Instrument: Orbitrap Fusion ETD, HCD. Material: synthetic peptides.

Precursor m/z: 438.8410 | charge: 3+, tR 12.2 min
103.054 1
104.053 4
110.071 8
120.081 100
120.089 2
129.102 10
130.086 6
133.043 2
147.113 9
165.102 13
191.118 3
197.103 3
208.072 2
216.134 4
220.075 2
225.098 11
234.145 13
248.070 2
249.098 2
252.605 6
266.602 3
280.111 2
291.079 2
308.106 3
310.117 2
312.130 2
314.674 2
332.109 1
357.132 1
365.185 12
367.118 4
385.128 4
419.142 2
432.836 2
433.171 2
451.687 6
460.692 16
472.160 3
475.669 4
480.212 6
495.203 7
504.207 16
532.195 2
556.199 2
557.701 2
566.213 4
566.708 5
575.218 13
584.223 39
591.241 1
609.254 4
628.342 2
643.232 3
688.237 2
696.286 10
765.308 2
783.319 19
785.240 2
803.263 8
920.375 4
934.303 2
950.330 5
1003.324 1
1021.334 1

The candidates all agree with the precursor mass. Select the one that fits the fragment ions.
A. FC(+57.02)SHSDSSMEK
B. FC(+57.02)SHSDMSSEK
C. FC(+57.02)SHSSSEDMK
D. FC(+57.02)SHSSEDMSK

D, namely FC(+57.02)SHSSEDMSK. Match counts for b and y ions: 11 for A, 11 for B, 12 for C and 17 for D.

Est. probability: 99%
Matched peaks:
147.113  y(1)+
234.145  y(2)+
365.185  y(3)+
480.212  y(4)+
609.254  y(5)+
696.286  y(6)+
783.319  y(7)+
920.375  y(8)+
460.692  y(8)++
504.207  y(9)++
584.223  y(10)++
308.106  b(2)+
532.195  b(4)+
266.602  b(4)++
310.117  b(5)++
950.330  b(8)+
475.669  b(8)++
129.102  y(1)-H2O+
130.086  y(1)-NH3+
216.134  y(2)-H2O+
591.241  y(5)-H2O+
765.308  y(7)-H2O+
451.687  y(8)-H2O++
495.203  y(9)-H2O++
575.218  y(10)-H2O++
280.111  a(2)+
432.836  p-H2O+++
197.103  int(SH-CO)
220.075  int(C(+57.02)S-CO)
225.098  int(SH)
248.070  int(C(+57.02)S)
312.130  int(SHS)
332.109  int(SED)
367.118  int(C(+57.02)SH-H2O)
385.128  int(C(+57.02)SH)
419.142  int(SSED)
472.160  int(C(+57.02)SHS)
104.053  M immonium
110.071  H immonium
120.081  F immonium
133.043  C(cam) immonium
433.171  p-H2O+++ iso1